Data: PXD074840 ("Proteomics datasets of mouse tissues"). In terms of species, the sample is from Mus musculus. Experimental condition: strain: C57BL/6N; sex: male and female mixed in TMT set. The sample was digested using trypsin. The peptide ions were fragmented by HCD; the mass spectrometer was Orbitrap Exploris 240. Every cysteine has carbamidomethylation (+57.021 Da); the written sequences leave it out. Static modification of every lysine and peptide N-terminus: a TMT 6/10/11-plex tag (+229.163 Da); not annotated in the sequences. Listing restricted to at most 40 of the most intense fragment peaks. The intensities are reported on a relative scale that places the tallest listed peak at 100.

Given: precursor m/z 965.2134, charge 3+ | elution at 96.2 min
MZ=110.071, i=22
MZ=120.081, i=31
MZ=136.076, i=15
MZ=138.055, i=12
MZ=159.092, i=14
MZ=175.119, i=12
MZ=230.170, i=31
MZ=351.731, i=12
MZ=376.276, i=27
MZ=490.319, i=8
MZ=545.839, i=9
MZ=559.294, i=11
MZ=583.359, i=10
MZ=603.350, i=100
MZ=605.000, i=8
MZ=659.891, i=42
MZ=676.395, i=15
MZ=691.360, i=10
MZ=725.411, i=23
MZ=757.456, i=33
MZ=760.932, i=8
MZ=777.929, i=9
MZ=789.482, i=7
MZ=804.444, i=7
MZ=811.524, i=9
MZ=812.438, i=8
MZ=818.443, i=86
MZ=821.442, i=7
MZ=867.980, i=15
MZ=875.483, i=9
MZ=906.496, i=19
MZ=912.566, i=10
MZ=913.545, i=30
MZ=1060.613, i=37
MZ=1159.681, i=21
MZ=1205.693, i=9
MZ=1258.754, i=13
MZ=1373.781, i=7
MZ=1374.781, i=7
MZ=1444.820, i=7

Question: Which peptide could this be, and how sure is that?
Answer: KDLFQDLMADVVFGVPSVIVSR (firm, 99%)

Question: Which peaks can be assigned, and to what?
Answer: 120.08 is imm. F, 175.12 is y1, 230.17 is intact tag, 351.73 is b2(2+), 545.84 is b5(2+), 603.35 is b6(2+), 659.89 is b7(2+), 725.41 is b8(2+), 757.46 is y7, 760.93 is b9(2+), 818.44 is b10(2+), 867.98 is b11(2+), 913.55 is y9, 1060.61 is y10, 1159.68 is y11, 1205.69 is b6, 1258.75 is y12, 1373.78 is y13, 1374.78 is y13 iso1, 1444.82 is y14

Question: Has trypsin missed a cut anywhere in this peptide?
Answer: Missed after K1; count 1.

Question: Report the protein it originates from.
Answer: Carboxylesterase 1D (Ces1d, Q8VCT4), residues 412 to 433.

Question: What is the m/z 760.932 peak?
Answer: The annotation at m/z 760.932 is b9(2+), which stands for the first 9 residues (KDLFQDLMA), charge 2+.

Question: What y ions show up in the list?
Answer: y1, y7, y9, y10, y11, y12, y13 and y14.